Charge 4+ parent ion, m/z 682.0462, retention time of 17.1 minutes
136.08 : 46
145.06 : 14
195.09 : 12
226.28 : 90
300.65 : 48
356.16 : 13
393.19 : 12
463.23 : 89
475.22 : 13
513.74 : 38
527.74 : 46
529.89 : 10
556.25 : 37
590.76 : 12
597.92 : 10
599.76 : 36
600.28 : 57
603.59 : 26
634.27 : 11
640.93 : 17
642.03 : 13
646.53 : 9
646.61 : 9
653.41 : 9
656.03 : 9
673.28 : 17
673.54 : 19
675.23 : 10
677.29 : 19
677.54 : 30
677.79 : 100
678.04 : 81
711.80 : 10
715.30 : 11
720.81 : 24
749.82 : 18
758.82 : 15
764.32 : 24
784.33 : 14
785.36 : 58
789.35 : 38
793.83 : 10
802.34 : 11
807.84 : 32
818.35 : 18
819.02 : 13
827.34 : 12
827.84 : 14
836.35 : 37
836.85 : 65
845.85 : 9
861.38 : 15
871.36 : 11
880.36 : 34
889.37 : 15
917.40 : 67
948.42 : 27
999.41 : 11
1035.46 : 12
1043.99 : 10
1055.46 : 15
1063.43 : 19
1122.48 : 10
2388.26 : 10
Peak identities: 463.23 = y(5) | 600.28 = y(6) +H | 300.65 = y(6)++ | 785.36 = y(8) +GQ | 393.19 = y(8)++ | 948.42 = y(9) +Y | 1035.46 = y(10) +S | 1122.48 = y(11) +S | 677.29 = y(14)++ +GSS | 720.81 = y(15)++ +S | 764.32 = y(16)++ +S | 807.84 = y(17)++ +S | 836.35 = y(18)++ +G | 603.59 = y(19)+++ +H | 818.35 = y(25)+++ | 145.06 = b(2) +SG | 789.35 = b(8) | 917.40 = b(9) +Q | 527.74 = b(10)++ +H | 556.25 = b(11)++ +G | 599.76 = b(12)++ +S | 715.30 = b(15)++ +SSG | 758.82 = b(16)++ +S | 802.34 = b(17)++ +S | 845.85 = b(18)++ +S | 889.37 = b(19)++ +S | 999.41 = b(21)++ +YG | 1063.43 = b(22)++ +Q | 356.16 = y(7)-NH3++ | 711.80 = y(15)-H2O++ | 827.34 = y(18)-H2O++ | 827.84 = y(18)-NH3++ | 590.76 = b(12)-H2O++ | 634.27 = b(13)-H2O++ | 749.82 = b(16)-H2O++ | 836.85 = b(18)-H2O++ | 880.36 = b(19)-H2O++ | 677.54 = precursor-H2O++++ | 677.79 = precursor-NH3++++ | 195.09 = int. HG | 136.08 = Y immonium | 678.04 = precursor-NH3++++ M+1
Candidate: SGQSSRGEQHGSSSGSSSSYGQHGSGSR (prob. 99%)
Chemical formula: C103H161N41O47 | Calculated monoisotopic mass: 2724.1469 Da | Error: +3.2 ppm | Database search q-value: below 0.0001 | Protein match: Hornerin (HRNR, Q86YZ3) | Protein's organism: Homo sapiens | Measured neutral mass: 2724.156 Da

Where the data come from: The study's record names Synechocystis sp. PCC 6803 and Chlamydomonas reinhardtii. The peptides result from digestion with trypsin. Fragmented by HCD.